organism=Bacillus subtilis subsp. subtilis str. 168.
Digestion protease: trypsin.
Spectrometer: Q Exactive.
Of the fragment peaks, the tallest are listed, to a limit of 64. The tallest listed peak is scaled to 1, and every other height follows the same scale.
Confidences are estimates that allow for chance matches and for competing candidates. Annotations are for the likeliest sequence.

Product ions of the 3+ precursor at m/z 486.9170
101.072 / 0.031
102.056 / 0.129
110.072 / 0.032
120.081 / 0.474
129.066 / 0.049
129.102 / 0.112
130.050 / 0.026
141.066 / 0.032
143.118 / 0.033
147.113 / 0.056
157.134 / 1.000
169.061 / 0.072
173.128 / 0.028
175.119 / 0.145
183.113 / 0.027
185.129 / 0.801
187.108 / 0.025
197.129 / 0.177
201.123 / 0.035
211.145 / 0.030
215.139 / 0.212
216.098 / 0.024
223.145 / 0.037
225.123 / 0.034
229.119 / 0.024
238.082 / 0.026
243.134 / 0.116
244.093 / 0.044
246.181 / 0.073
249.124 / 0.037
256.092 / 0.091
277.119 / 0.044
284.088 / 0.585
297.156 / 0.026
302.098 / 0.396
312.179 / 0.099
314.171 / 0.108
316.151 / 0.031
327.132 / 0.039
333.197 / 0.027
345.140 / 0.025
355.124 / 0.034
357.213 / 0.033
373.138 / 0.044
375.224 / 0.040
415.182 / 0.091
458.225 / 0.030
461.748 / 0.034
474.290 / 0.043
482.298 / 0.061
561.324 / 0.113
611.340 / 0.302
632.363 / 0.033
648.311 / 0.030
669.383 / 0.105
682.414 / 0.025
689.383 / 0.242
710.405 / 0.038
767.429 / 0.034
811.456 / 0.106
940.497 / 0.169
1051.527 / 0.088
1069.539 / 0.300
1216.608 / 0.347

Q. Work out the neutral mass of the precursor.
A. 1457.729 Da = 3 × (m/z − 1.00728).

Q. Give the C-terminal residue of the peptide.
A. Arginine, symbol R.

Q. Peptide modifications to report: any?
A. None.

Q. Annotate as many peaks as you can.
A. 175.12 y1 +R, 312.18 y2 +H, 811.46 y6, 940.50 y7 +E, 1069.54 y8 +E, 1216.61 y9 +F, 243.13 b2 +EL, 461.75 y7-H2O^2, 1051.53 y8-H2O, 225.12 b2-H2O, 102.06 a1, 215.14 a2, 110.07 Imm-H, 120.08 Imm-F

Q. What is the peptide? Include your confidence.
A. ELFEELRTEHR [confident, 99%]

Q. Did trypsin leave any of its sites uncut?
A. The chain stayed uncut after R7, which makes 1.

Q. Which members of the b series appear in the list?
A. b2.

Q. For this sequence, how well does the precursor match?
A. By calculation the m/z is 486.9160, which means an error of +2.0 ppm.